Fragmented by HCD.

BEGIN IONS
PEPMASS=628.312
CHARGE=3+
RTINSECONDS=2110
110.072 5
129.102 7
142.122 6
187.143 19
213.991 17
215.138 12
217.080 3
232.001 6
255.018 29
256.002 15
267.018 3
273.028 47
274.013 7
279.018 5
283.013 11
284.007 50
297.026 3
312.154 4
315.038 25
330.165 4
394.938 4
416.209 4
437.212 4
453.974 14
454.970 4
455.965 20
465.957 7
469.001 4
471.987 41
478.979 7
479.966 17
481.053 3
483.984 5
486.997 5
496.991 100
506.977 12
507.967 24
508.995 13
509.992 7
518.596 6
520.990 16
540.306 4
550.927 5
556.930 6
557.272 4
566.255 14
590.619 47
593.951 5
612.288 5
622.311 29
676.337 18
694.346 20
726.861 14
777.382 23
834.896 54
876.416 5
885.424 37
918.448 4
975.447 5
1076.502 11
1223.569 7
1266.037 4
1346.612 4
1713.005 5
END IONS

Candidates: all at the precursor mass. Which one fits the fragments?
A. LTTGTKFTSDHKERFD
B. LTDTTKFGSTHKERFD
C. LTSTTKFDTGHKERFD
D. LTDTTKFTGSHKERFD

D, LTDTTKFTGSHKERFD.

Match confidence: 99%
Interpreted peaks: y3 at 437.212 | y4 at 566.255 | y5 at 694.346 | y6++ at 416.209 | y7 at 918.448 | y8 at 975.447 | y9 at 1076.502 | y10 at 1223.569 | y10++ at 612.288 | y11++ at 676.337 | y12++ at 726.861 | y13++ at 777.382 | y13+++ at 518.596 | y14++ at 834.896 | y14+++ at 556.930 | y15++ at 885.424 | y15+++ at 590.619 | b2 at 215.138 | b3 at 330.165 | y15-H2O++ at 876.416 | b3-H2O at 312.154 | a2 at 187.143 | precursor-H2O+++ at 622.311 | immonium H at 110.072